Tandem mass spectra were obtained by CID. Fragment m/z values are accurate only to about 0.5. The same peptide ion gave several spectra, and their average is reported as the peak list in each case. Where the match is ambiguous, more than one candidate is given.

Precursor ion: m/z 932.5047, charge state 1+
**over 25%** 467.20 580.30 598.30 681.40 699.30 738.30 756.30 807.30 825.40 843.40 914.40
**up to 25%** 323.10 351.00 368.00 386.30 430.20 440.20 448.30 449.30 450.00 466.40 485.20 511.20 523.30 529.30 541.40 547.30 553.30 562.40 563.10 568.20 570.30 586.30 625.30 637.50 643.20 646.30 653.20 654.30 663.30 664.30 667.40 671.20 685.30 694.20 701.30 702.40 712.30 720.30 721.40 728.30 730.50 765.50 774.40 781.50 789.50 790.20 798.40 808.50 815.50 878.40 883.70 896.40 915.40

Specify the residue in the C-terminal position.
Alanine, written A.

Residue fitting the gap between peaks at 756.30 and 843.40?
gap=87.10; residue=serine (S); residue mass=87.03

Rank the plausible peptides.
SAGGIVLTGSA - firm, 99%

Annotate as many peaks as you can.
| m/z | ion |
|---|---|
| 448.30 | y5 |
| 547.30 | y6 |
| 774.40 | y9 |
| 485.20 | b6 |
| 598.30 | b7 |
| 699.30 | b8 |
| 756.30 | b9 |
| 843.40 | b10 |
| 368.00 | b5-H2O |
| 467.20 | b6-H2O |
| 580.30 | b7-H2O |
| 681.40 | b8-H2O |
| 738.30 | b9-H2O |
| 825.40 | b10-H2O |
| 914.40 | precursor-H2O |
| 449.30 | y5 isotope |

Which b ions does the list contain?
b6, b7, b8, b9 and b10.

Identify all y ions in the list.
y5, y6 and y9.

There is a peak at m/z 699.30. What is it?
m/z 699.30 is b8: the first 8 residues (SAGGIVLT), charge 1+.

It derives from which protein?
Co-chaperonin GroES (groES, P0A6F9), residues 21 to 31.